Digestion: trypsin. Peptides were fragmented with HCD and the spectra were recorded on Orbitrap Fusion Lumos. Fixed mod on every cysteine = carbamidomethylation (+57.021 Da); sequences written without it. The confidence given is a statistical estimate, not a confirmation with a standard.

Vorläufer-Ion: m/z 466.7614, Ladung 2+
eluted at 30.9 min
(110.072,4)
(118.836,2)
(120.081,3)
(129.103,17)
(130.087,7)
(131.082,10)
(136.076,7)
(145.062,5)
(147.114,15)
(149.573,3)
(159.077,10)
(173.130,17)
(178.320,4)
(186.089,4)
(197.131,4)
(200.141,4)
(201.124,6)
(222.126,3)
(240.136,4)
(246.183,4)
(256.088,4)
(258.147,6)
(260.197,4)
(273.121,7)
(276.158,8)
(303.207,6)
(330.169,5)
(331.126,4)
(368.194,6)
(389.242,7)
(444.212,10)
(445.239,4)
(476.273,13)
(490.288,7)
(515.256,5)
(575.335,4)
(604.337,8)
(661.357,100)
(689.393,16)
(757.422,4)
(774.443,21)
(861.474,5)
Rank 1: ASIGQSLEK
Match confidence: 99%
Formula: C39H69N11O15 | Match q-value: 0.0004 | Residues the ladder does not order: none
Annotated peaks: 661.357: y6; 774.443: y7; 173.130: int(SI-CO); 129.103: y1-H2O; 147.114: y1; 476.273: y4; 131.082: a2; 159.077: b2; 604.337: y5; 276.158: y2; 130.087: y1-NH3; 389.242: y3; 273.121: int(GQS); 258.147: y2-H2O; 201.124: int(SI); 861.474: y8; 330.169: int(SLE); 757.422: y7-NH3; 186.089: int(GQ)